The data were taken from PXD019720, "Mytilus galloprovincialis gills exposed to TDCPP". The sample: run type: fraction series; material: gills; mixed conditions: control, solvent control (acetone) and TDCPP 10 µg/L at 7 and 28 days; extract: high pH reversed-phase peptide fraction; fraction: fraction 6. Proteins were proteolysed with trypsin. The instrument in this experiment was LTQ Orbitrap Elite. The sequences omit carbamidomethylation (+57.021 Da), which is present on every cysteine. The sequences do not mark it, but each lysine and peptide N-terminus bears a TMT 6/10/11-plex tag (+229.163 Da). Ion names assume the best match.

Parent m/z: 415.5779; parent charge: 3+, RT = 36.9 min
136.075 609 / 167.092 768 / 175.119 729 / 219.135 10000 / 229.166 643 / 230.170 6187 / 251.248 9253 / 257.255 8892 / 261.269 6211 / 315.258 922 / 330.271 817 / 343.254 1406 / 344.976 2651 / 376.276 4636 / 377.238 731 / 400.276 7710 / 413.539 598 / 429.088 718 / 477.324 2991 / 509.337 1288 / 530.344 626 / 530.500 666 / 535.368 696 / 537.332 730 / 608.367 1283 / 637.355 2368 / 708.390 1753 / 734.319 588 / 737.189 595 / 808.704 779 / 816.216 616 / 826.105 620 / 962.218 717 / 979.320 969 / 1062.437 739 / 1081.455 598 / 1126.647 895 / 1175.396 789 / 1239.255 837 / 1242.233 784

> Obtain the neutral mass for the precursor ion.
Using (m/z − 1.00728) × 3, the mass is 1243.712 Da.

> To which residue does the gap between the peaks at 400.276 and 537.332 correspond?
The gap comes to 137.056. The residue that fits is histidine (H), residue mass 137.059.

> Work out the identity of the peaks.
m/z 376.276: y1
m/z 477.324: y2
m/z 637.355: y3
m/z 708.390: y4
m/z 343.254: b1
m/z 400.276: b2
m/z 537.332: b3
m/z 608.367: b4
m/z 315.258: a1
m/z 509.337: a3
m/z 230.170: tag ion

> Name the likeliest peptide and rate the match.
LGHACTK
Reliability: 99%
Not ruled out: none in contention

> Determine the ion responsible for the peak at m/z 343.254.
The m/z 343.254 peak is b1, meaning the first residue (L), charge 1+.

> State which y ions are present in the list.
y1, y2, y3 and y4.

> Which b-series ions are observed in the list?
b1, b2, b3 and b4.

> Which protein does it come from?
Uncharacterized protein (MGAL_10B070438, A0A8B6BPA2), residues 124 to 130.